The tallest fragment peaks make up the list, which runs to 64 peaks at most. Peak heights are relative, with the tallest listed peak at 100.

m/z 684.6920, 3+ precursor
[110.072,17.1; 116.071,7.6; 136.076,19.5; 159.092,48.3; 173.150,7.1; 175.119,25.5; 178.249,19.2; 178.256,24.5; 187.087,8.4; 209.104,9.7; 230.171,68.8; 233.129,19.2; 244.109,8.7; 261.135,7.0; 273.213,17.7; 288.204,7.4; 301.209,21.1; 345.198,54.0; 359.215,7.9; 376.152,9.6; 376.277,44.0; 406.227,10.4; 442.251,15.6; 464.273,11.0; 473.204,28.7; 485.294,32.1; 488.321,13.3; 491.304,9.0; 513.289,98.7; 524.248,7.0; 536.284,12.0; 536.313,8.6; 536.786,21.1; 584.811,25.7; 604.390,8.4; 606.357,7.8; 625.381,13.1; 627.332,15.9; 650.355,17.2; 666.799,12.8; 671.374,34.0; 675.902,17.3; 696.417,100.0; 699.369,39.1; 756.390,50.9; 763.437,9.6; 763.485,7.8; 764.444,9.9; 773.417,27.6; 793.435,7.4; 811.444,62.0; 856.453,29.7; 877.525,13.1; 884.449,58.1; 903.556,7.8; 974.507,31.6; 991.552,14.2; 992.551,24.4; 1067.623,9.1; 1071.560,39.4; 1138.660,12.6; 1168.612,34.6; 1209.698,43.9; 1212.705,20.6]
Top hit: [TMT6plex]-DPAWGQPPYN[Deamidated]AHTVLR
Confidence in the match: 0.99
Calculated mass: 2051.0428 Da
Cleavages seen: 14 of 15
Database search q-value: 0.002
Protein match: Electron-transferring-flavoprotein dehydrogenase (Dhaf_2774, B8FX79)
Protein's organism: Desulfitobacterium hafniense
Neutral mass: 2051.054 Da
Residues the ladder does not order: T13-V14
Ions assigned: 175.119 [y1] | 288.204 [y2] | 488.321 [y4] | 625.381 [y5] | 696.417 [y6] | 811.444 [y7] | 406.227 [y7++] | 974.507 [y8] | 1071.560 [y9] | 536.284 [y9++] | 1168.612 [y10] | 584.811 [y10++] | 345.198 [b1] | 442.251 [b2] | 513.289 [b3] | 699.369 [b4] | 756.390 [b5] | 884.449 [b6] | 793.435 [y7-H2O] | 485.294 [a3] | 671.374 [a4] | 856.453 [a6] | 209.104 [int AH] | 244.109 [int WG] | 376.152 [int PYN[Deamidated]] | 473.204 [int PPYN[Deamidated]] | 110.072 [H immonium] | 136.076 [Y immonium] | 159.092 [W immonium] | 230.171 [tag ion]

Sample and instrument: The sample was sourced from Desulfitobacterium hafniense DCB-2. Sample conditions: strain: DCB-2; material: cells; extract: OFF-Gel peptide fraction; fraction: 04. The proteins were cleaved with trypsin. Spectra were recorded on Orbitrap Fusion Lumos using HCD fragmentation.